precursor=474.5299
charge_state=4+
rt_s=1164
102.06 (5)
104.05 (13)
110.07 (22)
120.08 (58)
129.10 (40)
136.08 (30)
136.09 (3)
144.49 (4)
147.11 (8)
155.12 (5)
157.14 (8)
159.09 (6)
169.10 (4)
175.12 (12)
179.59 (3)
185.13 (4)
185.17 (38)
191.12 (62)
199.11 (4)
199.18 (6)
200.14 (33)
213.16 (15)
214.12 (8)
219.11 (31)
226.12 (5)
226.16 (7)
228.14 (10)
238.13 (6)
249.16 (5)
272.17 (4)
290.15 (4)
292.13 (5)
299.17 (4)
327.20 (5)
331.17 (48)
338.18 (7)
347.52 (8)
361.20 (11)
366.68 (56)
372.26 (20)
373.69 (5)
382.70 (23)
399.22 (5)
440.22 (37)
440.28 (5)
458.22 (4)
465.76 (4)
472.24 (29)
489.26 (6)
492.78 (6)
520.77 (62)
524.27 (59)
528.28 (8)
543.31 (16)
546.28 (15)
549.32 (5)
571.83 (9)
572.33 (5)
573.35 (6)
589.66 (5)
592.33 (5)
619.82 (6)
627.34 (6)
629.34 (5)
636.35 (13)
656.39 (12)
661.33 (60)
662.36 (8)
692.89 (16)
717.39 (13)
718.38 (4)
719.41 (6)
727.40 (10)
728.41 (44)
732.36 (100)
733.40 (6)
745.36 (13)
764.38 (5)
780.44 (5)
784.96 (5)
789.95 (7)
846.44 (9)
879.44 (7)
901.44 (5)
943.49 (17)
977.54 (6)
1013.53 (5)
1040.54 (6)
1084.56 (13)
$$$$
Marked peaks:
y1	147.11
y3	372.26
y6	780.44
y9++	571.83
y10++	636.35
y11++	692.89
y12++	728.41
y13++	784.96
b2	213.16
b3	327.20
b4	440.28
y1-H2O	129.10
y10-H2O++	627.34
y12-H2O++	719.41
b10-H2O++	549.32
a2	185.17
imm E	102.06
imm H	110.07
imm Y	136.08
Sequences that fit:
#1 LVNIAIEAYKHRDPKK (high)
Elemental formula: C86H143N25O23; Matched intensity: 22%; Bond coverage: 9 of 15; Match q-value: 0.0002; Observed mass: 1894.090 Da; Order not fixed by the main ion series: L1-V2, A8-K10, H11-D13, P14-K15
Probably mixed in: MALKDADLPPEGLDKER [z=4] - y1 175.12, y6 717.39, b7 745.36, y7 846.44, y8 943.49, y9 1040.54

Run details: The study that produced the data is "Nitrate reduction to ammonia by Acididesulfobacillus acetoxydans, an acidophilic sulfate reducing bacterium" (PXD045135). Biological source: Acididesulfobacillus acetoxydans. Recorded for this sample: strain: DSM 29876; material: cells; medium: anoxic basal medium with glycerol and yeast extract; time: mid-exponential phase; treatment: sulfate as electron acceptor (20 mM sulfate). Digestion of the proteins employed trypsin. Which instrument and fragmentation? Orbitrap Exploris 480 and HCD.